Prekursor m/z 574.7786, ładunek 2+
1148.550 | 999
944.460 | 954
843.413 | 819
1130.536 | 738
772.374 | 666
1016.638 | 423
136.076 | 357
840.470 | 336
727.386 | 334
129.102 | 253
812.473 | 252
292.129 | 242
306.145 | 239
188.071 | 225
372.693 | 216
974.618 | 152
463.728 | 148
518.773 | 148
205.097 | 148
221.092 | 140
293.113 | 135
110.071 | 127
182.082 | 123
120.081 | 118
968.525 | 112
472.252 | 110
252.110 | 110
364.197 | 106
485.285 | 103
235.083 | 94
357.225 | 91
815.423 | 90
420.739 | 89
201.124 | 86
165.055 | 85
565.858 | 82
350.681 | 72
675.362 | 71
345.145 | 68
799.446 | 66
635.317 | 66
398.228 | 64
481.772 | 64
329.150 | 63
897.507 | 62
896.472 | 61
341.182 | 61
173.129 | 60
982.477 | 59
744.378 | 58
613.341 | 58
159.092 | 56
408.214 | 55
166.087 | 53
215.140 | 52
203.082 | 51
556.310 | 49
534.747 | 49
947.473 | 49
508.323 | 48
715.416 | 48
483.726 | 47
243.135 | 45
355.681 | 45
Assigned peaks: 205.097 -> y1 +W; 306.145 -> y2 +T; 201.124 -> b2 +TV; 357.225 -> b3 +R; 472.252 -> b4 +D; 635.317 -> b5 +Y; 772.374 -> b6 +H; 843.413 -> b7 +A; 944.460 -> b8 +T; 463.728 -> b8-H2O^2; 173.129 -> a2; 744.378 -> a6; 815.423 -> a7; 1148.550 -> prec; 110.071 -> H immonium; 136.076 -> Y immonium; 159.092 -> W immonium
Top candidate: TVRDYHATW
Estimated confidence: very high, 99%
Elemental formula: C52H73N15O15 | Bond coverage: 7 of 8 | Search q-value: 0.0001 | Residues the ladder does not order: T1-V2

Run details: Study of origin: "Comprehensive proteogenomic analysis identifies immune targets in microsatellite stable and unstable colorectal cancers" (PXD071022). Species: Homo sapiens. Experimental condition: material: primary tumor tissue (colon); clinical group: colorectal adenocarcinoma; extract: HLA class I peptides (W6/32 immunoprecipitation). The peptides went into the measurement without being digested by a protease. Acquired on Orbitrap Ascend.